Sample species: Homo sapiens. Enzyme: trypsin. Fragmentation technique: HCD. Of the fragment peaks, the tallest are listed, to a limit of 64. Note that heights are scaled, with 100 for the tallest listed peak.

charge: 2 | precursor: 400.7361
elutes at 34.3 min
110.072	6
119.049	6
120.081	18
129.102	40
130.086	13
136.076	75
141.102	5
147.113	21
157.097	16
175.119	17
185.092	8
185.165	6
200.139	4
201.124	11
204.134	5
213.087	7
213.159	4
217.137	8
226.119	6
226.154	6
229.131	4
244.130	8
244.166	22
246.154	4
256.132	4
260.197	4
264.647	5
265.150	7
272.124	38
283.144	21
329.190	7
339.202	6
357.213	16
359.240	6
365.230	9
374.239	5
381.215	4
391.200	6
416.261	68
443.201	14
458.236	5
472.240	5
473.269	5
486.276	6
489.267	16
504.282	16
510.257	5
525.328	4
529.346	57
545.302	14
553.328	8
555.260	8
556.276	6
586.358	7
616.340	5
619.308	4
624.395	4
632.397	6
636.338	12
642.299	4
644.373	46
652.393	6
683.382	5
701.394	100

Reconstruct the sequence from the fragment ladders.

Precursor (2+) at m/z 400.7361: neutral mass 799.458 Da.

Stepping through the y ions from the C-terminus, beginning from water plus a proton (19.018):
y1 175.119: +156.101 = R
y2 246.154: +71.035 = A
y3 359.240: +113.086 = L/I
y4 416.261: +57.021 = G
y5 529.346: +113.085 = L/I
y6 644.373: +115.027 = D
y7 701.394: +57.021 = G
From the last y ion to the intact peptide (MH+): 99.07 = V

From the N-terminus, the b series, with one proton (1.007) as its origin:
b ion 157.097: +156.090 = maybe R, or G + V; order not shown
b ion 272.124: +115.027 = D

VGDLGIAR matches; calculated mass 799.455 Da. These steps cannot tell L from I.

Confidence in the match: near certain, 99%
Fragment annotation: 129.102 (a_2), 157.097 (b_2), 175.119 (y_1), 229.131 (y_2-NH3), 244.130 (a_3), 246.154 (y_2), 272.124 (b_3), 359.240 (y_3), 416.261 (y_4), 529.346 (y_5), 644.373 (y_6), 683.382 (y_7-H2O), 701.394 (y_7)